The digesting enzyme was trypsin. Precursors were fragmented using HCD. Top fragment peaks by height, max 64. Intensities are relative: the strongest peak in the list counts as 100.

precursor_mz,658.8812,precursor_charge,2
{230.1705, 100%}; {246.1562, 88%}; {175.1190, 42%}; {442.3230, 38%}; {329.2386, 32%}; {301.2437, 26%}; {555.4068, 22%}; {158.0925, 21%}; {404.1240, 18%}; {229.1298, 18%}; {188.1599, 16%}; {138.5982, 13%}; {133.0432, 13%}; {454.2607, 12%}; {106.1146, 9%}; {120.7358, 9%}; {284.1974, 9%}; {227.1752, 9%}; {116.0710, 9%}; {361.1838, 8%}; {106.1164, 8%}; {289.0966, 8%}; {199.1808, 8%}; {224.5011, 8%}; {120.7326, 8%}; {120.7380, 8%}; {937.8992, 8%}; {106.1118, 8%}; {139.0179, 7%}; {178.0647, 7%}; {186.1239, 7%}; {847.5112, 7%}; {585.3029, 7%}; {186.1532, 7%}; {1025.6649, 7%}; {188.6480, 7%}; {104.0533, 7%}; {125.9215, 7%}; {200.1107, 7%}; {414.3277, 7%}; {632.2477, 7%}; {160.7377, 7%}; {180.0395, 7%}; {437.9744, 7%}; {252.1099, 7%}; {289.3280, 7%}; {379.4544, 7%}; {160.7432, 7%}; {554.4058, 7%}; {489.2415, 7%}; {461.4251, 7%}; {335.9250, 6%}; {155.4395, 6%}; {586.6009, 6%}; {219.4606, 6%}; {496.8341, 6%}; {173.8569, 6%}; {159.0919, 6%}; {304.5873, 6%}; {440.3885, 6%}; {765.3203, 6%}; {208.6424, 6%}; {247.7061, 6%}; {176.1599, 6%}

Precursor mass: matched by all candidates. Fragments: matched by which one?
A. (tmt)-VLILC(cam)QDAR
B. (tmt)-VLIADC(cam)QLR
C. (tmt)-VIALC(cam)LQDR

Which one? A, (tmt)-VLILC(cam)QDAR. The b and y ions that match come to 7 for A, 4 for B and 3 for C.

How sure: 99%
Peak annotations: 175.1190 y1, 246.1562 y2, 361.1838 y3, 489.2415 y4, 329.2386 b1, 442.3230 b2, 555.4068 b3, 158.0925 y1-NH3, 229.1298 y2-NH3, 632.2477 y5-NH3, 301.2437 a1, 414.3277 a2, 404.1240 int. C(cam)QD, 133.0432 immonium C(cam), 230.1705 whole tag